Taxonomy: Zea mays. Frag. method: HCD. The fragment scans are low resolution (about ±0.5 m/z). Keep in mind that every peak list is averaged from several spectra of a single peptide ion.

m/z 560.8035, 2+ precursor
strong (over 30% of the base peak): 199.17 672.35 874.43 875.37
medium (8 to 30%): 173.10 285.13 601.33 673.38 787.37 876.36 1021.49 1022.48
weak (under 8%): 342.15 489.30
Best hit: VFSDAIEALR - very high, 99%
Calculated monoisotopic mass: 1119.5924 Da
Intensity explained: 75%
Bond coverage: 5 of 9
Order not fixed by the main ion series: I6-R10
Interpreted peaks: 601.33 is y5 | 672.35 is y6 | 787.37 is y7 | 874.43 is y8 | 1021.49 is y9 | 342.15 is y3-17 | 673.38 is y6 M+1 | 875.37 is y8 M+1 | 1022.48 is y9 M+1